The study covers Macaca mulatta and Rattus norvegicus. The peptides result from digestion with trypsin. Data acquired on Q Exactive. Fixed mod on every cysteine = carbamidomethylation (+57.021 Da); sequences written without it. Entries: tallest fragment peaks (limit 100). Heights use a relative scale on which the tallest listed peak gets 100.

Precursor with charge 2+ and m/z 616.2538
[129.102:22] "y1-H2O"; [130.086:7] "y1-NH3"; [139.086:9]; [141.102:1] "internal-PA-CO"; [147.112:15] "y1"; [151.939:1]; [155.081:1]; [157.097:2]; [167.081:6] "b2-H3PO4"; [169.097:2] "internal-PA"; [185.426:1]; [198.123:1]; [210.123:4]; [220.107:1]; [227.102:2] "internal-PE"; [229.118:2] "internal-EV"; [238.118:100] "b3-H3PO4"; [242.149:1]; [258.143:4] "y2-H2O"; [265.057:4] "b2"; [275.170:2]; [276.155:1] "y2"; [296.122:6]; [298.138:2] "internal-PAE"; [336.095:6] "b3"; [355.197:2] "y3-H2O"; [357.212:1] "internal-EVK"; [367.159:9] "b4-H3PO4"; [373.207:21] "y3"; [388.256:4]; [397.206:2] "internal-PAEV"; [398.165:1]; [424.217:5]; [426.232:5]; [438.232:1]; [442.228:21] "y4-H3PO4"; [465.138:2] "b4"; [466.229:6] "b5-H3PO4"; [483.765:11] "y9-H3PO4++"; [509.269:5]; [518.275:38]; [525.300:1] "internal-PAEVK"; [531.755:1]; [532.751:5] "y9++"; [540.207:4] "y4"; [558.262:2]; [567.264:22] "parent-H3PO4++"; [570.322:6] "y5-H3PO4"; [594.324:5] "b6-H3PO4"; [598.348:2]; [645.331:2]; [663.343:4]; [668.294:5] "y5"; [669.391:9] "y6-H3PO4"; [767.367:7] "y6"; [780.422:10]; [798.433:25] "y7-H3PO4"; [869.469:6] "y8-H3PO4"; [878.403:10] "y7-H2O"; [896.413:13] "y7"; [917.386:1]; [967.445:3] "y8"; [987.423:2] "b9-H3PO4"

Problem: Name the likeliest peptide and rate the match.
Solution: {"S[Phospho]PAEVKS[Phospho]PEK": "99%"}

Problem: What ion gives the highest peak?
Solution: For m/z 238.118, the assignment is b3-H3PO4: the first 3 residues (SPA), charge 1+ after loss of phosphoric acid.